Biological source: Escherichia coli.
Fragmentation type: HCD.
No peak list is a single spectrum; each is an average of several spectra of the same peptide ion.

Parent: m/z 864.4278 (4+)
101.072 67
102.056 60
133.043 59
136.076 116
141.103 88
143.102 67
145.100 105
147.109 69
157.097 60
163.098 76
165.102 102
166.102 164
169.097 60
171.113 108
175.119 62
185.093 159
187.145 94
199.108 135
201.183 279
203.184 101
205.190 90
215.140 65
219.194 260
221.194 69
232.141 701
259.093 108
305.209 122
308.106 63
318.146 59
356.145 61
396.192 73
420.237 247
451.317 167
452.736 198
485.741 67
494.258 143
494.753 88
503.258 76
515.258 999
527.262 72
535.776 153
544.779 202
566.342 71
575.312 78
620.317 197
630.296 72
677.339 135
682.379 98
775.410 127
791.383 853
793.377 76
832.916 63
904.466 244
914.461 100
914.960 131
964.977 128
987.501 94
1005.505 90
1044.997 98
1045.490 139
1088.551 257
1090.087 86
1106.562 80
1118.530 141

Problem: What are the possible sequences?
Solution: [+304.2054]-DAEGNITTIFC[+57.0215]TYDADTLSK[+304.2054]DPADGR
ID confidence: 99%

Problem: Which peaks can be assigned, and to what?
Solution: 102.06 = imm. E; 133.04 = imm. C(cam); 136.08 = imm. Y; 141.10 = internal PA-CO; 169.10 = internal PA; 175.12 = y1; 187.15 = internal IT-CO; 215.14 = internal IT; 232.14 = y2; 305.21 = intact tag; 308.11 = internal FC[+57.0215]; 420.24 = b1; 515.26 = y5; 575.31 = y8++; 620.32 = b3; 677.34 = b4; 682.38 = y10++; 775.41 = y12++; 791.38 = b5; 832.92 = y13++; 904.47 = b6; 914.46 = y14++; 914.96 = y14++ isotope; 964.98 = y15++; 987.50 = b7-H2O; 1005.51 = b7; 1045.00 = y16++; 1045.49 = y16++ isotope; 1088.55 = b8-H2O; 1106.56 = b8; 1118.53 = y17++

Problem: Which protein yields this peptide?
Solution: Glutamine--tRNA ligase (glnS, P00962), residues 426 to 451.

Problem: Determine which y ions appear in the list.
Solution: y1, y2, y5, y8, y10, y12, y13, y14, y15, y16 and y17.